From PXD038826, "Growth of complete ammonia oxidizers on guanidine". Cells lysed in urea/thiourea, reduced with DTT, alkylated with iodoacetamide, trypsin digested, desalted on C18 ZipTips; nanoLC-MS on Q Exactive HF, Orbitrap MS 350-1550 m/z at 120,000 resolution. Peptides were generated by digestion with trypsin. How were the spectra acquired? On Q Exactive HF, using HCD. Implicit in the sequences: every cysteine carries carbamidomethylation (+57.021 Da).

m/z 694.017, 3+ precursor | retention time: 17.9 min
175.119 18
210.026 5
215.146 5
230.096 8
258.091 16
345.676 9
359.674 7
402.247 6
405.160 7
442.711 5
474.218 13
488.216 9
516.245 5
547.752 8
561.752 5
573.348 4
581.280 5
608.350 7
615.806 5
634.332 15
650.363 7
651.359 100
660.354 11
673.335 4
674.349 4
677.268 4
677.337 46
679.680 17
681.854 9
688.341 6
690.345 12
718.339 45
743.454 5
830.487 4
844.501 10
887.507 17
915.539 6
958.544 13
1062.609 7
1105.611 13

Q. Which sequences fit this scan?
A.
1. ERHTGHPCFAGSGIK[Carbamyl]GAVR, 90%

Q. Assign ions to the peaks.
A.
| m/z | ion |
|---|---|
| 175.119 | y1 |
| 359.674 | b6^2 |
| 402.247 | y4 |
| 405.160 | internal-PCF |
| 488.216 | b8^2 |
| 561.752 | b9^2 |
| 573.348 | y5 |
| 581.280 | b5 |
| 673.335 | y13-NH3^2 |
| 681.854 | y13^2 |
| 688.341 | prec-NH3^3 |
| 690.345 | a6 |
| 718.339 | b6 |
| 743.454 | y7 |
| 830.487 | y8 |
| 887.507 | y9 |
| 958.544 | y10 |
| 1105.611 | y11 |